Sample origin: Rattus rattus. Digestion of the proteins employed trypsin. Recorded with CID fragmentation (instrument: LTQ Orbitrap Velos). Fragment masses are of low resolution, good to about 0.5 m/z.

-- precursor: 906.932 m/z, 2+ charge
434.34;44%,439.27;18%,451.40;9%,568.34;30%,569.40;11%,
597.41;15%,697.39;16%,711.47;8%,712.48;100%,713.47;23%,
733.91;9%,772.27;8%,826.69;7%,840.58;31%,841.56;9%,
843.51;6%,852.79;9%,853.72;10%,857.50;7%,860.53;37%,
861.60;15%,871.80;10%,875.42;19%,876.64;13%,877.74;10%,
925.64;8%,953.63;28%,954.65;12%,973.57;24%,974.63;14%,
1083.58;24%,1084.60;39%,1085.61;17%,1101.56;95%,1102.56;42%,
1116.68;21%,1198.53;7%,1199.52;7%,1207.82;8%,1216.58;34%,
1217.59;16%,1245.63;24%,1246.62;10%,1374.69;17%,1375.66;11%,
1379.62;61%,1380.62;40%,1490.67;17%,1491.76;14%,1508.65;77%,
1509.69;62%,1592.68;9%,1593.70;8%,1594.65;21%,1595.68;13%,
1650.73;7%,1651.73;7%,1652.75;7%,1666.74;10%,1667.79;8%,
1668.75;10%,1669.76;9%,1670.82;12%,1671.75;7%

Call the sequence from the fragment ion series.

The precursor sits at m/z 906.932 with charge 2+, so the neutral mass is 1811.849 Da.

y ions: C-terminus first, starting mass water plus a proton (19.018):
y ion 439.27: +420.25 = an unresolved gap
y ion 568.34: +129.07 = E
y ion 697.39: +129.05 = E
y ion 860.53: +163.14 = Y
y ion 973.57: +113.04 = L/I
y ion 1101.56: +127.99 = Q
y ion 1216.58: +115.02 = D
y ion 1379.62: +163.04 = Y
Delta (MH+ - last y): 433.24 = E with the terminal +304.21

b ladder as read from the N-terminus, with a proton (1.007) as the base:
b1 434.34: +433.33 = E with the terminal +304.21
b2 597.41: +163.07 = Y
b3 712.48: +115.07 = D
b4 840.58: +128.10 = Q
b5 953.63: +113.05 = L/I
b6 1116.68: +163.05 = Y
b7 1245.63: +128.95 = E
b8 1374.69: +129.06 = E
What remains between the final b ion and the whole peptide (MH+, less water)? 420.16 = an unresolved gap

That gives (itraq8)-EYDQLYEE[gap 420.25]; these steps do not settle the rest. I and L are not distinguished.

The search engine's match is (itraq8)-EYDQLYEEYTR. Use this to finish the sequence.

YTR weighs 420.212, for the gap of 420.25.
Peptide mass: 1811.852 Da (calculated).

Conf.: confident
Identified fragments: 434.34 [b1], 439.27 [y3], 568.34 [y4], 597.41 [b2], 697.39 [y5], 712.48 [b3], 713.47 [b3 isotope], 840.58 [b4], 841.56 [b4 isotope], 843.51 [y6-NH3], 860.53 [y6], 861.60 [y6 isotope], 925.64 [a5], 953.63 [b5], 954.65 [b5 isotope], 973.57 [y7], 974.63 [y7 isotope], 1083.58 [y8-H2O], 1084.60 [y8-NH3], 1085.61 [y8-NH3 isotope], 1101.56 [y8], 1102.56 [y8 isotope], 1116.68 [b6], 1198.53 [y9-H2O], 1199.52 [y9-NH3], 1216.58 [y9], 1217.59 [y9 isotope], 1245.63 [b7], 1246.62 [b7 isotope], 1374.69 [b8], 1375.66 [b8 isotope], 1379.62 [y10], 1380.62 [y10 isotope]